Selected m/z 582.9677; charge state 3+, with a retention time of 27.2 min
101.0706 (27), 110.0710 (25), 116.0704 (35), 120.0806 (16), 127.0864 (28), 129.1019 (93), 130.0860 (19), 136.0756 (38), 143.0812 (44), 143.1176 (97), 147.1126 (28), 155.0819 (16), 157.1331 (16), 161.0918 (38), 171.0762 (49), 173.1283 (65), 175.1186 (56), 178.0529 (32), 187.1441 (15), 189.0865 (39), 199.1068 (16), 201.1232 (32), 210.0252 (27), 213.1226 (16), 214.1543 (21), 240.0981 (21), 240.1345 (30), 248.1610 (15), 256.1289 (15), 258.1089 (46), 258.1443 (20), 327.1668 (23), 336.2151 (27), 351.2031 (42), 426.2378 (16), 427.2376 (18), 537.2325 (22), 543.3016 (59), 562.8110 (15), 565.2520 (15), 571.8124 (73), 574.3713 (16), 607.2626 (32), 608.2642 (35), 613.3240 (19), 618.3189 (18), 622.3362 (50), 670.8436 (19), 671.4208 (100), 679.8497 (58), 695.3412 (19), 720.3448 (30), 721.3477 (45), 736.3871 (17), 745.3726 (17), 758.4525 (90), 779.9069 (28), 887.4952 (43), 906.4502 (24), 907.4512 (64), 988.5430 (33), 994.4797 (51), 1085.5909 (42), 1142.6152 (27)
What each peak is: 127.0864 is int. GP-CO, 155.0819 is int. GP, 161.0918 is a2, 171.0762 is b2-H2O, 173.1283 is int. SI-CO, 175.1186 is y1, 189.0865 is b2, 199.1068 is int. PT, 201.1232 is int. SI, 256.1289 is int. TGP, 258.1089 is b3-H2O, 336.2151 is y6^2, 543.3016 is y10^2, 562.8110 is y11-H2O^2, 571.8124 is y11^2, 574.3713 is y5, 622.3362 is y12^2, 670.8436 is y13-H2O^2, 671.4208 is y6, 679.8497 is y13^2, 736.3871 is y14^2, 758.4525 is y7, 779.9069 is y15^2, 887.4952 is y8, 988.5430 is y9, 1085.5909 is y10, 1142.6152 is y11
Call: STSIDTGPTESPASLKR
Match probability: 99%
Runners-up: none
Modified residues: none
Calculated mass: 1745.8796 Da
Explained intensity: 49%
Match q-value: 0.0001
Species: Mus musculus

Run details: organism=Mus musculus. Sample conditions: material: keratinocytes; genotype: Cre-inducible TurboID-MAP3K1 transgenic. Digestion enzyme: trypsin. Spectra from Orbitrap Eclipse, fragmentation method HCD.